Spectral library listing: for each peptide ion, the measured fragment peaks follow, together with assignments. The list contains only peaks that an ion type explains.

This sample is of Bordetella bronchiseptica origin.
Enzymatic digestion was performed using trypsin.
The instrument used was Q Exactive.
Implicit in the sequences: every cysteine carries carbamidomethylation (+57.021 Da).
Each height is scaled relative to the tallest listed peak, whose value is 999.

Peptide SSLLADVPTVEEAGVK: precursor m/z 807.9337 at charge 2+
102.055 255 = immonium E;
129.102 984 = y1-H2O;
130.086 313 = y1-NH3;
147.113 464 = y1;
270.145 887 = b3-H2O;
288.155 621 = b3;
503.278 209 = y5;
632.331 165 = y6;
929.494 999 = y9;
1028.570 320 = y10;
1143.592 312 = y11;
1214.617 199 = y12
Assignment confidence: high

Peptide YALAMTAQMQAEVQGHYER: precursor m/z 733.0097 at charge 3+
101.071 222 = immonium Q;
102.055 84 = immonium E;
104.053 172 = immonium M;
110.071 158 = immonium H;
136.075 999 = immonium Y;
157.133 124 = internal AL-CO;
173.092 63 = internal TA;
175.119 217 = y1;
185.128 182 = internal AL;
200.102 125 = internal AQ;
207.112 464 = a2;
235.107 497 = b2;
256.164 61 = internal ALA;
260.106 75 = internal QM;
301.149 68 = internal TAQ;
348.191 156 = b3;
467.222 71 = y3;
661.307 126 = y5;
789.356 145 = y6;
888.428 131 = y7;
1017.467 134 = y8;
1088.515 204 = y9;
1216.561 111 = y10;
1347.613 126 = y11
Assignment confidence: high